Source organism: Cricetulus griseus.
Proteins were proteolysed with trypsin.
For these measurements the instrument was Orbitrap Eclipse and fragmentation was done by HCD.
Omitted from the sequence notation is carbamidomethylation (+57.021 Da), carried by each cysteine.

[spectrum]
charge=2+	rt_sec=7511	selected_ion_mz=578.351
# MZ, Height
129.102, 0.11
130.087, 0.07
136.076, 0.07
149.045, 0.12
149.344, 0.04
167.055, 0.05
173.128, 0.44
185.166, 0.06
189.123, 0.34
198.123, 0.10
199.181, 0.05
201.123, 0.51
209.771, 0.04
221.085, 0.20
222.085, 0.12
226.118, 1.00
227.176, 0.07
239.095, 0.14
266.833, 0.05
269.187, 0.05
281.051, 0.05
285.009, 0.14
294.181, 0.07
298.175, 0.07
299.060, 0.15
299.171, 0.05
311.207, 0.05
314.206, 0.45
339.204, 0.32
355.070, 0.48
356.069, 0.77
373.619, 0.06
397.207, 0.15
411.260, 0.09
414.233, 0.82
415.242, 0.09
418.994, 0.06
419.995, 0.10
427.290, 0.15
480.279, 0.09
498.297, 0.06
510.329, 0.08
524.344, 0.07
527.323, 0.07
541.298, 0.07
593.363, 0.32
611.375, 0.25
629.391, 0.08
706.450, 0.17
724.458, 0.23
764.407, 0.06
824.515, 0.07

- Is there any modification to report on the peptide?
  None to report.

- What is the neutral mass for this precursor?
  1154.687 Da, i.e. (m/z − 1.00728) × 2.

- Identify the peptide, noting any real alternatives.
  SLLLTTIPQIG (prob. 99%)

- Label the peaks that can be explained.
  {"189.123": "y2", "414.233": "y4", "201.123": "b2", "314.206": "b3", "427.290": "b4", "629.391": "b6", "299.171": "y3-18", "397.207": "y4-17", "510.329": "b5-18", "611.375": "b6-18", "724.458": "b7-18", "173.128": "a2", "339.204": "int IPQ"}

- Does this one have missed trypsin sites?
  None.

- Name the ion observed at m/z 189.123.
  Peak at m/z 189.123, assigned y2: the last 2 residues (IG), charge 1+.